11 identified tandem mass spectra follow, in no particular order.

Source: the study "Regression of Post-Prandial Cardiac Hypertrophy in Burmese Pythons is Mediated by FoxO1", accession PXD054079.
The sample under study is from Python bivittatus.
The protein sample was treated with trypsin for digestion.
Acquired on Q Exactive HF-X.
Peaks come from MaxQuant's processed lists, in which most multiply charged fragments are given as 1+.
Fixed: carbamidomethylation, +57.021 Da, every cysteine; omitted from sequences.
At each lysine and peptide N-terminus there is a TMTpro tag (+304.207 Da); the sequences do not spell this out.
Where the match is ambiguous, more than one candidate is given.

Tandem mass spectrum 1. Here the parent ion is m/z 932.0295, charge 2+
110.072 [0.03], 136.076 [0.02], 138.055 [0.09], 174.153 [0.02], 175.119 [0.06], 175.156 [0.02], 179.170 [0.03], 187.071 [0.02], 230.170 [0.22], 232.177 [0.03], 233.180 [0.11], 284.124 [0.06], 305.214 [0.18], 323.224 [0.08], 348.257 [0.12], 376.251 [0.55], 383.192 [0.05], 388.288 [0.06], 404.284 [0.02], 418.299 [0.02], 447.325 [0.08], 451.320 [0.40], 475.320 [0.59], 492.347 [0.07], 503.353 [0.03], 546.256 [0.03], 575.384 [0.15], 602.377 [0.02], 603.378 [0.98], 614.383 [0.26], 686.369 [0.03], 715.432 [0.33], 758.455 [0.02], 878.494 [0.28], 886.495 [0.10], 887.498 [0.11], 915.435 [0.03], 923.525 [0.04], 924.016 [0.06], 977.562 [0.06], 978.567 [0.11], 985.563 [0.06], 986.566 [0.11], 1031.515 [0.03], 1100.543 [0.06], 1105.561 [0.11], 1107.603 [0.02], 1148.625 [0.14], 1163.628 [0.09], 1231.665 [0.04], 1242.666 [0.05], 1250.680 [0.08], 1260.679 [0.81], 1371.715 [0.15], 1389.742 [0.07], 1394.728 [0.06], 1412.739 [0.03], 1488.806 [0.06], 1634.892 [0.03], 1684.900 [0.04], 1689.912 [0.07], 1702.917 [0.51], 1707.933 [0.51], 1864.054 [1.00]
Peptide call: AVQPGEVYTYK [almost certain, 99%]
Ion assignments:
451.320 → y1
614.383 → y2
715.432 → y3
878.494 → y4
977.562 → y5
1163.628 → y7
1260.679 → y8
376.251 → b1
475.320 → b2
603.378 → b3
886.495 → b6
985.563 → b7
1148.625 → b8
1412.739 → b10
1242.666 → y8-H2O
1371.715 → y9-NH3
1231.665 → b9-H2O
1394.728 → b10-H2O
348.257 → a1
447.325 → a2
575.384 → a3
187.071 → GE internal
284.124 → PGE internal
383.192 → PGEV internal
546.256 → PGEVY internal
136.076 → immonium Y
305.214 → intact tag
887.498 → b6 iso1

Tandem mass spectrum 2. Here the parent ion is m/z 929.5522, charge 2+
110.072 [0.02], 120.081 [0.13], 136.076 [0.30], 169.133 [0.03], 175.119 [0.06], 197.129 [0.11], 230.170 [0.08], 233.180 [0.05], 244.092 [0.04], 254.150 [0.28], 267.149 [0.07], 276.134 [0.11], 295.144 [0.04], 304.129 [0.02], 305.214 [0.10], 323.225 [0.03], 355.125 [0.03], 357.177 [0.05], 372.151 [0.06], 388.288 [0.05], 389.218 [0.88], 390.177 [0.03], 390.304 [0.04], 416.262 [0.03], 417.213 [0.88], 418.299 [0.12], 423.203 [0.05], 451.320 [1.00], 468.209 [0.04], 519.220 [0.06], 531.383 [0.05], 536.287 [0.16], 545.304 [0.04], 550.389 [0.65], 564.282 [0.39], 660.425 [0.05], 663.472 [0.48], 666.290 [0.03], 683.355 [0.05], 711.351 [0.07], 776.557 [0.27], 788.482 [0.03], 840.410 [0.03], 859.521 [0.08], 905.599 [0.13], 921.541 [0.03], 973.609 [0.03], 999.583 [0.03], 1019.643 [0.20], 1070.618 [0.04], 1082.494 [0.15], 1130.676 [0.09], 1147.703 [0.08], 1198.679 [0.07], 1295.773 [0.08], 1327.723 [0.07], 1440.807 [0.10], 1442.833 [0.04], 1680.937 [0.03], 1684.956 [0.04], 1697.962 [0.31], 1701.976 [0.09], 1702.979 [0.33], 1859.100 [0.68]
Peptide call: LLEQALVIEEQLR [highly likely, 90%]
Ion assignments:
175.119 → y1
416.262 → y3
545.304 → y4
999.583 → y8
1070.618 → y9
1198.679 → y10
1327.723 → y11
1440.807 → y12
418.299 → b1
531.383 → b2
660.425 → b3
788.482 → b4
859.521 → b5
1442.833 → b10
390.304 → a1
305.214 → intact tag

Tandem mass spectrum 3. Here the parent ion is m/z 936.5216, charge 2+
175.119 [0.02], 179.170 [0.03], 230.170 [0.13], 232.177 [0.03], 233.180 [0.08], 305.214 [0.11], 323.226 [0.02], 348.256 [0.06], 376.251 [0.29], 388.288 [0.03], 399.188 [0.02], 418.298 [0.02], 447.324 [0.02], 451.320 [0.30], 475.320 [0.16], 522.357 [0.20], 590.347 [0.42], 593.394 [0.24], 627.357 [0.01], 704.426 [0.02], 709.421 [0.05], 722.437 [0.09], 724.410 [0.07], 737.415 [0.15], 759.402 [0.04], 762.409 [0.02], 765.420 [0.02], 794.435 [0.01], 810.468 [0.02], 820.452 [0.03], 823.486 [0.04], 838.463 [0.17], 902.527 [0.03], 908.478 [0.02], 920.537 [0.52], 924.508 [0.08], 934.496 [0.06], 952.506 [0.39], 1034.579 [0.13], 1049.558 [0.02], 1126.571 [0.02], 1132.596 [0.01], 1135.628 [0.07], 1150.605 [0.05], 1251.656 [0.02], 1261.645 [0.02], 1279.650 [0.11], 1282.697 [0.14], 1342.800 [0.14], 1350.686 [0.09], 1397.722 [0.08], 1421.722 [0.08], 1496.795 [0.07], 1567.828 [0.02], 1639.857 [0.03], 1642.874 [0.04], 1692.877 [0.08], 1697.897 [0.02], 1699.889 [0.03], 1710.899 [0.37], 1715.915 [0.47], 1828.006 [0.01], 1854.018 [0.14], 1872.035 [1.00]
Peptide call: AVDFTNPTEAAK [almost certain, 99%]
Ion assignments:
451.320 → y1
522.357 → y2
593.394 → y3
722.437 → y4
823.486 → y5
920.537 → y6
1034.579 → y7
1135.628 → y8
1282.697 → y9
1397.722 → y10
1496.795 → y11
376.251 → b1
475.320 → b2
590.347 → b3
737.415 → b4
838.463 → b5
952.506 → b6
1049.558 → b7
1150.605 → b8
1279.650 → b9
1350.686 → b10
1421.722 → b11
704.426 → y4-H2O
902.527 → y6-H2O
820.452 → b5-H2O
934.496 → b6-H2O
1132.596 → b8-H2O
1261.645 → b9-H2O
348.256 → a1
447.324 → a2
709.421 → a4
810.468 → a5
924.508 → a6
1251.656 → a9
1872.035 → parent
399.188 → PTEA internal
305.214 → intact tag

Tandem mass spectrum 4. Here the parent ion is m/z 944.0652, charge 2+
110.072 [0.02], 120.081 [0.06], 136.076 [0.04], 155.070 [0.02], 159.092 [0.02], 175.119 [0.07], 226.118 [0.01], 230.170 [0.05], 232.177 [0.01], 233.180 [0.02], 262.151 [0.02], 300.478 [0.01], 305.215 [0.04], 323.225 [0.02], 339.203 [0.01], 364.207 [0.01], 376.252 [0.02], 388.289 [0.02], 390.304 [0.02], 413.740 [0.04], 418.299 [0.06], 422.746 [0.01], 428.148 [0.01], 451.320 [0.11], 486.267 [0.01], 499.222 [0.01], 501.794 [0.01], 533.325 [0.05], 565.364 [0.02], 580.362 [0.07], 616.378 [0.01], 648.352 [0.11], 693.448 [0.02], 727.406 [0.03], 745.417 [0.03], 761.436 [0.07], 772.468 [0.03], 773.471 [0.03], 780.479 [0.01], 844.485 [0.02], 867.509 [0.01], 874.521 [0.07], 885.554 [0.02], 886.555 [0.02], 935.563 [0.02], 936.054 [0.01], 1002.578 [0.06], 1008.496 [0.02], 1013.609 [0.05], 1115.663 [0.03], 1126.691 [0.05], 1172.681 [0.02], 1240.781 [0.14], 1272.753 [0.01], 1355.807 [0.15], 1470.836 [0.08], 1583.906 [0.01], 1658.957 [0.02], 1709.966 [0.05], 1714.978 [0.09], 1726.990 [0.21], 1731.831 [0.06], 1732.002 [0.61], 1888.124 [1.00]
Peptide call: LDDIIQIGVLNITR [almost certain, 99%]
Ion assignments:
175.119 → y1
616.378 → y5
772.468 → y7
885.554 → y8
1013.609 → y9
1126.691 → y10
418.299 → b1
533.325 → b2
648.352 → b3
761.436 → b4
874.521 → b5
1002.578 → b6
1115.663 → b7
1172.681 → b8
486.267 → y4-NH3
390.304 → a1
305.215 → intact tag
886.555 → y8 iso1

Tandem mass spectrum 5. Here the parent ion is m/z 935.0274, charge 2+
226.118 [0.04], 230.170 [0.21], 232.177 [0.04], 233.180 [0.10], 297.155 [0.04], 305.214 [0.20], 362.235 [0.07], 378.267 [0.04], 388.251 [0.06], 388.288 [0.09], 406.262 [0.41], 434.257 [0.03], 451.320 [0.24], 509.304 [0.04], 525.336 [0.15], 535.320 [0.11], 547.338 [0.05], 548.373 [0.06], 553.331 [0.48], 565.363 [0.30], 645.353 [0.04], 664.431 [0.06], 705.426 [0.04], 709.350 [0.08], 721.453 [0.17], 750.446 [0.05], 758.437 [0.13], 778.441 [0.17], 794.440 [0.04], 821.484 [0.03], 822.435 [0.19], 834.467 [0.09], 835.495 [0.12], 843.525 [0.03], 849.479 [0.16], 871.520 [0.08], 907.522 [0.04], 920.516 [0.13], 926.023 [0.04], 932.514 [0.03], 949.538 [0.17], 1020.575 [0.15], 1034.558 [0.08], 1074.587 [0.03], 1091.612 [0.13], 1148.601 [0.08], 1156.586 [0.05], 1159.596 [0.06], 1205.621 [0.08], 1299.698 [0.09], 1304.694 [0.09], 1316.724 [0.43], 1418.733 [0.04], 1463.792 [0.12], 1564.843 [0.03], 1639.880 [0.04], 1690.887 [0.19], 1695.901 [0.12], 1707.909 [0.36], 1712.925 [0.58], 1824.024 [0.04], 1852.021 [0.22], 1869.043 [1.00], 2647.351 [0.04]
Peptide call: TFPQAANNGVNK [almost certain, 99%]
Ion assignments:
451.320 → y1
565.363 → y2
664.431 → y3
721.453 → y4
835.495 → y5
949.538 → y6
1020.575 → y7
1091.612 → y8
1316.724 → y10
1463.792 → y11
406.262 → b1
553.331 → b2
778.441 → b4
849.479 → b5
920.516 → b6
1034.558 → b7
1148.601 → b8
1205.621 → b9
1304.694 → b10
1418.733 → b11
932.514 → y6-NH3
1074.587 → y8-NH3
1299.698 → y10-NH3
535.320 → b2-H2O
378.267 → a1
525.336 → a2
750.446 → a4
821.484 → a5
926.023 → parent-H2O 2+
1869.043 → parent
226.118 → PQ internal
297.155 → PQA internal
305.214 → intact tag

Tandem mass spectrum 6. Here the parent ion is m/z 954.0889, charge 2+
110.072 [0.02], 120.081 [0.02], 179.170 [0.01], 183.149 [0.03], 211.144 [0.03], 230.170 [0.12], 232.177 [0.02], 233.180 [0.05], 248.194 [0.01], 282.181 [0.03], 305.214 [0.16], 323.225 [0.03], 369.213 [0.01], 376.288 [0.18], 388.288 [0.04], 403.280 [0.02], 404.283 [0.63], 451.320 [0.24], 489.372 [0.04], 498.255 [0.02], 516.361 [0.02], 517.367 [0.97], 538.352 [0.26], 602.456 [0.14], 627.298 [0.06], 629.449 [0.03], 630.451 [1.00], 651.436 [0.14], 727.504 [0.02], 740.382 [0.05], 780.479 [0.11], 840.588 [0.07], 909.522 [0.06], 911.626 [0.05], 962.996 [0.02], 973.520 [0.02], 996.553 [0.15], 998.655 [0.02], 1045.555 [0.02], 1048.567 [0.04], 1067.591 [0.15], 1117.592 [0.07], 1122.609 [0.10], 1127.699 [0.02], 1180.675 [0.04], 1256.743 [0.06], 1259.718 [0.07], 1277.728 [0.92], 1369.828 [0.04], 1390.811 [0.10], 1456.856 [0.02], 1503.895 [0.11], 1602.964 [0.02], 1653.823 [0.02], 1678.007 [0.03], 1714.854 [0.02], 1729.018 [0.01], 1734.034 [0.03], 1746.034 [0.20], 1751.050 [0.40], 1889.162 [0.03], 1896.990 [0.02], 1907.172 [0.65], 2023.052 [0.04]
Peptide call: VLIPLASEELSK [almost certain, 99%]
Ion assignments:
451.320 → y1
538.352 → y2
651.436 → y3
780.479 → y4
909.522 → y5
996.553 → y6
1067.591 → y7
1180.675 → y8
1277.728 → y9
1390.811 → y10
1503.895 → y11
404.283 → b1
517.367 → b2
630.451 → b3
727.504 → b4
840.588 → b5
911.626 → b6
998.655 → b7
1127.699 → b8
1256.743 → b9
1369.828 → b10
1456.856 → b11
1259.718 → y9-H2O
376.288 → a1
489.372 → a2
602.456 → a3
1907.172 → parent
183.149 → IP-CO internal
211.144 → IP internal
282.181 → PLA internal
369.213 → PLAS internal
498.255 → PLASE internal
627.298 → PLASEE internal
305.214 → intact tag

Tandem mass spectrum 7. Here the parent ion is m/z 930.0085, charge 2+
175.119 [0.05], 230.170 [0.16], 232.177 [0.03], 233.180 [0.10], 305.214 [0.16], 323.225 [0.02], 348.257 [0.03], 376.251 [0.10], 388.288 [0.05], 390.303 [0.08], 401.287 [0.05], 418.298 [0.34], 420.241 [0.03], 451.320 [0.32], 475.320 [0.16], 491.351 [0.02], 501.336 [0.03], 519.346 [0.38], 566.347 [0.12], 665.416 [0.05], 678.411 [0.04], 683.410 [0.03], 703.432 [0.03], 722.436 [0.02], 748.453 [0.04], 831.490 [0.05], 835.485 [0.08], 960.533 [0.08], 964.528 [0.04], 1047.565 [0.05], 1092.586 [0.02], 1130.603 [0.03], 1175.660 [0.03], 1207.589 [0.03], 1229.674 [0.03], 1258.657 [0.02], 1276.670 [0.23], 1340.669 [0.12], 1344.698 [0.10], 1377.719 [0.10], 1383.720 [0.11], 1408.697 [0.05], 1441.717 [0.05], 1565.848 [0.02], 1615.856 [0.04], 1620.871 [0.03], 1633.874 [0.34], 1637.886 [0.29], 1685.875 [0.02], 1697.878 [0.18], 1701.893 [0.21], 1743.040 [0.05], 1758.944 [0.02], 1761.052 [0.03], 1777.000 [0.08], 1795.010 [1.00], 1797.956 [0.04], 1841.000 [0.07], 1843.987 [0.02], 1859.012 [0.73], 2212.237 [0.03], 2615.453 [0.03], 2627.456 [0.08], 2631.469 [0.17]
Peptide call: LTPSQESM[Oxidation]VDK [almost certain, 99%]
Ion assignments:
451.320 → y1
566.347 → y2
665.416 → y3
1340.669 → y9
1441.717 → y10
418.298 → b1
519.346 → b2
703.432 → b4
831.490 → b5
960.533 → b6
1047.565 → b7
1408.697 → b10
748.453 → y4-CH4SO
835.485 → y5-CH4SO
964.528 → y6-CH4SO
1092.586 → y7-CH4SO
1276.670 → y9-CH4SO
1377.719 → y10-CH4SO
501.336 → b2-H2O
1130.603 → b8-CH4SO
1229.674 → b9-CH4SO
1344.698 → b10-CH4SO
390.303 → a1
491.351 → a2
1859.012 → parent
305.214 → intact tag

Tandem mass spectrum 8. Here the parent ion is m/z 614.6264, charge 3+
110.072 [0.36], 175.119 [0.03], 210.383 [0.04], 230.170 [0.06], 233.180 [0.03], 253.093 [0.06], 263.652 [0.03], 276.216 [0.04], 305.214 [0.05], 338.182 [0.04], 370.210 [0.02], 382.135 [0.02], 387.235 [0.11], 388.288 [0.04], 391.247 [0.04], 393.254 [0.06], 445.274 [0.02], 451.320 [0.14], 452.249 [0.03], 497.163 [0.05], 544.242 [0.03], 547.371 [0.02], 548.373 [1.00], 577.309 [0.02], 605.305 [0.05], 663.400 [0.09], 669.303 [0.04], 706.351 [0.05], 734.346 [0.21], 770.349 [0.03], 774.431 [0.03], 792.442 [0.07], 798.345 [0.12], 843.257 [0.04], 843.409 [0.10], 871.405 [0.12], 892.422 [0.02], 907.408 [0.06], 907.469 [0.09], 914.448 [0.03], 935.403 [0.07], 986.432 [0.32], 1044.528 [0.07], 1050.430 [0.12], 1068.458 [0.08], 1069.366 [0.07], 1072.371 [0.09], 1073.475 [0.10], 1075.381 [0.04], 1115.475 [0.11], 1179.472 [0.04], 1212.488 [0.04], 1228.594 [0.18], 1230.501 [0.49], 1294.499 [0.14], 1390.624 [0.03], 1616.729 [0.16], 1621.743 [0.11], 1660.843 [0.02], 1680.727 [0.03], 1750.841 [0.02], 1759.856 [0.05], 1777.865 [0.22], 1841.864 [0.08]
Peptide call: M[Oxidation]GCEHDEDPK [almost certain, 99%]
Ion assignments:
451.320 → y1
548.373 → y2
663.400 → y3
792.442 → y4
907.469 → y5
1044.528 → y6
1390.624 → y9
452.249 → b1
669.303 → b3
798.345 → b4
935.403 → b5
1050.430 → b6
1179.472 → b7
1294.499 → b8
774.431 → y4-H2O
445.274 → b2-CH4SO
605.305 → b3-CH4SO
734.346 → b4-CH4SO
871.405 → b5-CH4SO
986.432 → b6-CH4SO
1115.475 → b7-CH4SO
1230.501 → b8-CH4SO
770.349 → a4
907.408 → a5
1841.864 → parent
382.135 → EHD internal
497.163 → HDED internal
110.072 → immonium H
305.214 → intact tag

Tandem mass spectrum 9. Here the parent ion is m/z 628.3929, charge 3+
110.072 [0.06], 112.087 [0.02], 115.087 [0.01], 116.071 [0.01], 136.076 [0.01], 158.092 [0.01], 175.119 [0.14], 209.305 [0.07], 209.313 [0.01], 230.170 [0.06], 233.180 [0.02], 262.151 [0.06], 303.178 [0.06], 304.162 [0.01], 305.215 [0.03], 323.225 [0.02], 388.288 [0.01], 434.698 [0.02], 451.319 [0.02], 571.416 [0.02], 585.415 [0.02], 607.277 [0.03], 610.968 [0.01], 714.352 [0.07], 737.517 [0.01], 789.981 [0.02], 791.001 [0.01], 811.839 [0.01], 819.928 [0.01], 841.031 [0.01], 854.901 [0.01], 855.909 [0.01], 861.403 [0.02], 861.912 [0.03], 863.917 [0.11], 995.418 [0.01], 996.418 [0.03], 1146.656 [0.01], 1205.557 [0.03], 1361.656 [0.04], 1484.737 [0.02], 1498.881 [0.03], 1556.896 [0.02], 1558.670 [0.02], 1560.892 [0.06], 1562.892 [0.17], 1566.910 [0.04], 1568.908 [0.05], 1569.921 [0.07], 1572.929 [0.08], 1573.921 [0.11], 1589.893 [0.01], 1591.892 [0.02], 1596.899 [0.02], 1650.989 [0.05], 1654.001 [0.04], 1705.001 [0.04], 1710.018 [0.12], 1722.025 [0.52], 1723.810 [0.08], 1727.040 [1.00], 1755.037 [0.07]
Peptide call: KKPGQEGAR [highly likely, 90%]
Ion assignments:
175.119 → y1
303.178 → y3
714.352 → y7
1146.656 → y8
737.517 → b1
585.415 → b2 2+
791.001 → b6 2+
158.092 → y1-NH3
112.087 → immonium R-NH3
305.215 → intact tag

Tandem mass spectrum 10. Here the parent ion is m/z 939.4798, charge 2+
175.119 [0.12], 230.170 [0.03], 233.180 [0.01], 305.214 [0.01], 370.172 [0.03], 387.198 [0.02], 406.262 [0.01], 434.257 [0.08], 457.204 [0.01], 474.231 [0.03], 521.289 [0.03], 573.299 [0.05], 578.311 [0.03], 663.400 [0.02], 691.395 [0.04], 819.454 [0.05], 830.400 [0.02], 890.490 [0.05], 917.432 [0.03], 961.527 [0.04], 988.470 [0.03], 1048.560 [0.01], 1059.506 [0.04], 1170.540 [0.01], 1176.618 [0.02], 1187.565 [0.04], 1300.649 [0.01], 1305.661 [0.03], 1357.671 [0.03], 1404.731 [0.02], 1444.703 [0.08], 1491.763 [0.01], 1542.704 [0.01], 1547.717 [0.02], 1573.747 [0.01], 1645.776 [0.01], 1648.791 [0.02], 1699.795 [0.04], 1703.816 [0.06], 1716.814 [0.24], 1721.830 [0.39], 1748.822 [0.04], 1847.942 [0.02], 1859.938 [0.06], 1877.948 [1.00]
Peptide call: ESGIQAASGAEVSPDR [almost certain, 99%]
Ion assignments:
175.119 → y1
387.198 → y3
474.231 → y4
573.299 → y5
830.400 → y8
917.432 → y9
988.470 → y10
1059.506 → y11
1187.565 → y12
1300.649 → y13
1357.671 → y14
1444.703 → y15
434.257 → b1
521.289 → b2
578.311 → b3
691.395 → b4
819.454 → b5
890.490 → b6
961.527 → b7
1048.560 → b8
1176.618 → b10
1305.661 → b11
1404.731 → b12
1491.763 → b13
370.172 → y3-NH3
457.204 → y4-NH3
1170.540 → y12-NH3
406.262 → a1
663.400 → a4
1877.948 → parent
305.214 → intact tag

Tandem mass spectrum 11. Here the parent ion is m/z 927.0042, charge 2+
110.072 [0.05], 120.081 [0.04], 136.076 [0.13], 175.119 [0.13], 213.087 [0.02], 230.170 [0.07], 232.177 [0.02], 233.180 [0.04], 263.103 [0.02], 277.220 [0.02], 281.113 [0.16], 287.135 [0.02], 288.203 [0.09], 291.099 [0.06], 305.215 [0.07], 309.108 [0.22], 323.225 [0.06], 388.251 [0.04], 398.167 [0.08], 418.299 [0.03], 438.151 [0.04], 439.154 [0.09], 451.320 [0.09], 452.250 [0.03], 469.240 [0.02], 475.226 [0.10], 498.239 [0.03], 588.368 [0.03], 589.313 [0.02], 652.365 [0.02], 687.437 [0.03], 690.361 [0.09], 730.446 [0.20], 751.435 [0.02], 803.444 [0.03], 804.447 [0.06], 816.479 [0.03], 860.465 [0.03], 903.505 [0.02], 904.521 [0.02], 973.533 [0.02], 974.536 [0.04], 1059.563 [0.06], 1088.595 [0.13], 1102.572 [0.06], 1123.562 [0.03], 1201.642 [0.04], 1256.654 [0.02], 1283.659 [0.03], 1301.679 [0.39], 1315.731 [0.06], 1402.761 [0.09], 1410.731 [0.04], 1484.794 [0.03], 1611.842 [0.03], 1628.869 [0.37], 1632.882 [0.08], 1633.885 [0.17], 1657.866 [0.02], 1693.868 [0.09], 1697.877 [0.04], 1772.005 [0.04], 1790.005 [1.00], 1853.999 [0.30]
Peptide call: M[Oxidation]SLVEAGDLISELR [highly likely, 90%]
Ion assignments:
175.119 → y1
288.203 → y2
730.446 → y6
973.533 → y9
1102.572 → y10
1201.642 → y11
452.250 → b1
652.365 → b3
751.435 → b4
1123.562 → b8
588.368 → b3-CH4SO
687.437 → b4-CH4SO
816.479 → b5-CH4SO
1059.563 → b8-CH4SO
305.215 → intact tag